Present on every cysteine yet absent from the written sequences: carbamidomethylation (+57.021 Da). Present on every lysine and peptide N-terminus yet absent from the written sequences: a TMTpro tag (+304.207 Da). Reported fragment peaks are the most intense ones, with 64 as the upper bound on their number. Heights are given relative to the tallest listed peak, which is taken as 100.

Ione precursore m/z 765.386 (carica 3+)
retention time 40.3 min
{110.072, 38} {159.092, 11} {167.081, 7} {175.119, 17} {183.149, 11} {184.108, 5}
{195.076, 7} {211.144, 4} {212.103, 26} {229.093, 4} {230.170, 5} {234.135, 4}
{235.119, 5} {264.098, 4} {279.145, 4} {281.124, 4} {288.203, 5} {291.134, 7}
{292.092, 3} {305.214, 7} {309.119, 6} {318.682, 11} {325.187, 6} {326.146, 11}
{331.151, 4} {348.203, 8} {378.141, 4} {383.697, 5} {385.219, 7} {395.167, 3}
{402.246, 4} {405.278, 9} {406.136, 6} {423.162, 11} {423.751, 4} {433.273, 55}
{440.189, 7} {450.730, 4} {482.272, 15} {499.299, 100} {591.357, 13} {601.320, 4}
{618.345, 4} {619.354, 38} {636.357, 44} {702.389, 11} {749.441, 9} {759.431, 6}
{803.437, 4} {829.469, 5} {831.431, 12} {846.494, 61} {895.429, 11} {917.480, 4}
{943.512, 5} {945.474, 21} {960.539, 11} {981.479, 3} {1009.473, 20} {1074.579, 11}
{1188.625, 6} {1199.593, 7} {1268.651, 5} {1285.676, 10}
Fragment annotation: {"175.119": "y1", "288.203": "y2", "402.246": "y3", "499.299": "y4", "636.357": "y5", "318.682": "y5^2+", "749.441": "y6", "846.494": "y7", "423.751": "y7^2+", "960.539": "y8", "1074.579": "y9", "1188.625": "y10", "1285.676": "y11", "433.273": "b1", "619.354": "b2", "895.429": "b4", "1009.473": "b5", "385.219": "y3-17", "482.272": "y4-17", "829.469": "y7-17", "943.512": "y8-17", "1268.651": "y11-17", "702.389": "b3-64", "831.431": "b4-64", "945.474": "b5-64", "405.278": "a1", "591.357": "a2", "981.479": "a5", "183.149": "PI-28 internal", "184.108": "NP-28 internal", "211.144": "PI internal", "212.103": "NP internal", "229.093": "NN internal", "235.119": "HP internal", "325.187": "NPI internal", "326.146": "NPN internal", "348.203": "PIH internal", "440.189": "NPNN internal", "110.072": "imm. H", "159.092": "imm. W", "305.214": "tag ion"}
Candidate peptides:
1) QWM[Oxidation]ENPNNNPIHPNLR | confident
Calculated mass: 2293.1347 Da | Intensity explained: 85% | Protein match: Aminopeptidase N (ANPEP, P15144) | Protein's organism: Homo sapiens | Measured neutral mass: 2293.136 Da | Order not shown by the fragments: M3-E4

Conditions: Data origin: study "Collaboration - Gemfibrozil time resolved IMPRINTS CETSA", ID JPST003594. The sample was sourced from Homo sapiens. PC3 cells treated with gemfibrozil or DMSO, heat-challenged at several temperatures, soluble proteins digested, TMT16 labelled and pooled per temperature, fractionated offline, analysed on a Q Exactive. Experimental condition: strain: PC3; fraction: 8. The protease here was trypsin. Run on Q Exactive, fragmented with HCD.